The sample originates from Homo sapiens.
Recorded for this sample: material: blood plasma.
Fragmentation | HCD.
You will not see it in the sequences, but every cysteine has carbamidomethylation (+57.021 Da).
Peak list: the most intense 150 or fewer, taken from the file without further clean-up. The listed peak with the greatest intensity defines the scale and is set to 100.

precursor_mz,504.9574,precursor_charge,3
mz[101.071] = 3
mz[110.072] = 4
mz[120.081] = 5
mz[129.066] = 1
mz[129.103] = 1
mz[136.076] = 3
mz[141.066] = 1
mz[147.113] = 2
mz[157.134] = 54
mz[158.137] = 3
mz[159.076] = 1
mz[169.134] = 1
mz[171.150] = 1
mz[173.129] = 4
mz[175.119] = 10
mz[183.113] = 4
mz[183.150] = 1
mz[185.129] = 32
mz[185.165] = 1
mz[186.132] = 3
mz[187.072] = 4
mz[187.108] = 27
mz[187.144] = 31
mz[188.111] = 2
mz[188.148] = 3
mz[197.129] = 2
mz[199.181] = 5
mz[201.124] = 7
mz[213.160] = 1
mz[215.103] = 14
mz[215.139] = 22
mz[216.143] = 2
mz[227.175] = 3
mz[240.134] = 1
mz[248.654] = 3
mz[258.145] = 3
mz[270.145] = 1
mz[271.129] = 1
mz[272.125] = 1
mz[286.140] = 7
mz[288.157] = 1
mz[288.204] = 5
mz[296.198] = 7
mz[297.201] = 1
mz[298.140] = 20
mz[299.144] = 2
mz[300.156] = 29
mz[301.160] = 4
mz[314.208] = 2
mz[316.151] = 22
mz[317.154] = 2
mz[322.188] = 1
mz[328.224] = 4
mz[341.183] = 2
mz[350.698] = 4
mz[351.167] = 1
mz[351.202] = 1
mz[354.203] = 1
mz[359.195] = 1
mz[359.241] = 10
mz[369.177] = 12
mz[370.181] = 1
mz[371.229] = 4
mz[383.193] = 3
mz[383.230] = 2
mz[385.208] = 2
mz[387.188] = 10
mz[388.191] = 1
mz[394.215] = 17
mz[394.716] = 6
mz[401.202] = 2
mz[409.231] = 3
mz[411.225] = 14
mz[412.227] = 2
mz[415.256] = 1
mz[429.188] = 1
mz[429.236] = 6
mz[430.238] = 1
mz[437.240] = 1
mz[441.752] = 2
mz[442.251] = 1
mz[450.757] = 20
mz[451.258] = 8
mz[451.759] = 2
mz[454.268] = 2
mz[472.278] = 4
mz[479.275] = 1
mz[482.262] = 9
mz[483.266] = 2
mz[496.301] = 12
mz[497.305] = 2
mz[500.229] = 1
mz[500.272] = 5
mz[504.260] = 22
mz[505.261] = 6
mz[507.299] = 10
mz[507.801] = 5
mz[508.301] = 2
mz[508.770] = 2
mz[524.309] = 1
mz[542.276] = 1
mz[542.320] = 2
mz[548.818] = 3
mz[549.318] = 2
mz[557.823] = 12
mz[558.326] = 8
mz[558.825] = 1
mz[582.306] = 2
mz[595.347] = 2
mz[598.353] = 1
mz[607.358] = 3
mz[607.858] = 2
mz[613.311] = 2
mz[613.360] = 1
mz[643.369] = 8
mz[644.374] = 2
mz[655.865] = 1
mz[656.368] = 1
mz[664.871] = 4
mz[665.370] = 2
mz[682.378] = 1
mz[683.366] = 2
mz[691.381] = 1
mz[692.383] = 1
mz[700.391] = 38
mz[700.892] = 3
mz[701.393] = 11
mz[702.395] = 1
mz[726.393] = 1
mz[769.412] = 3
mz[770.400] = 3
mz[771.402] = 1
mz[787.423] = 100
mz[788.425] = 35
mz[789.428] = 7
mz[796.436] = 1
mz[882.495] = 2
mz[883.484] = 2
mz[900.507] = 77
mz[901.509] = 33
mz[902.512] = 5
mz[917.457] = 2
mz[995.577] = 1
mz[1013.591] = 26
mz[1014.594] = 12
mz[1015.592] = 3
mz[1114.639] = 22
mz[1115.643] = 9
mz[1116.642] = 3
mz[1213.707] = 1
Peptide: IADVTLLSGFHALR, probability 0.99
Mods: none
Molecular formula: C69H113N19O19
Calculated monoisotopic mass: 1511.8460 Da
Error: +2.9 ppm
Cleavages seen: 12 of 13
Precursor neutral mass: 1511.850 Da
Residues whose order the peaks leave open: I1-A2
Peak assignments: 175.119 = y_1, 288.204 = y_2, 359.241 = y_3, 496.301 = y_4, 248.654 = y_4(2+), 643.369 = y_5, 322.188 = y_5(2+), 700.391 = y_6, 350.698 = y_6(2+), 787.423 = y_7, 394.215 = y_7(2+), 900.507 = y_8, 450.757 = y_8(2+), 1013.591 = y_9, 507.299 = y_9(2+), 1114.639 = y_10, 557.823 = y_10(2+), 1213.707 = y_11, 607.358 = y_11(2+), 664.871 = y_12(2+), 185.129 = b_2, 300.156 = b_3, 500.272 = b_5, 613.360 = b_6, 479.275 = y_4-NH3, 683.366 = y_6-NH3, 769.412 = y_7-H2O, 770.400 = y_7-NH3, 385.208 = y_7-H2O(2+), 882.495 = y_8-H2O, 883.484 = y_8-NH3, 441.752 = y_8-H2O(2+), 995.577 = y_9-H2O, 548.818 = y_10-H2O(2+), 598.353 = y_11-H2O(2+), 655.865 = y_12-H2O(2+), 691.381 = y_13-H2O(2+), 482.262 = b_5-H2O, 595.347 = b_6-H2O, 157.134 = a_2, 472.278 = a_5, 159.076 = int. AD-CO, 173.129 = int. VT-CO, 183.113 = int. VT-H2O, 187.072 = int. AD, 187.108 = int. DV-CO, 187.144 = int. TL-CO, 197.129 = int. TL-H2O, 199.181 = int. LL-CO, 201.124 = int. VT, 215.103 = int. DV, 215.139 = int. TL, 227.175 = int. LL, 240.134 = int. LSG-H2O, 258.145 = int. LSG, 286.140 = int. ADV, 296.198 = int. VTL-H2O, 298.140 = int. DVT-H2O, 314.208 = int. VTL, 316.151 = int. DVT, 328.224 = int. TLL, 371.229 = int. LLSG, 387.188 = int. ADVT, 415.256 = int. TLLS, 429.188 = int. SGFH, 429.236 = int. DVTL, 110.072 = H immonium, 120.081 = F immonium, 158.137 = a_2+i, 186.132 = b_2+i, 188.111 = int. DV-CO+i, 188.148 = int. TL-CO+i, 216.143 = int. TL+i, 297.201 = int. VTL-H2O+i, 299.144 = int. DVT-H2O+i, 301.160 = b_3+i, 317.154 = int. DVT+i, 351.202 = y_6(2+)+i, 388.191 = int. ADVT+i, 394.716 = y_7(2+)+i, 430.238 = int. DVTL+i, 442.251 = y_8-H2O(2+)+i, 451.258 = y_8(2+)+i, 451.759 = y_8(2+)+2i, 483.266 = b_5-H2O+i, 497.305 = y_4+i, 507.801 = y_9(2+)+i, 508.301 = y_9(2+)+2i, 549.318 = y_10-H2O(2+)+i, 558.326 = y_10(2+)+i, 558.825 = y_10(2+)+2i, 607.858 = y_11(2+)+i, 644.374 = y_5+i, 665.370 = y_12(2+)+i, 701.393 = y_6+i, 702.395 = y_6+2i, 771.402 = y_7-NH3+i, 788.425 = y_7+i, 789.428 = y_7+2i, 901.509 = y_8+i, 902.512 = y_8+2i, 1014.594 = y_9+i, 1015.592 = y_9+2i, 1115.643 = y_10+i, 1116.642 = y_10+2i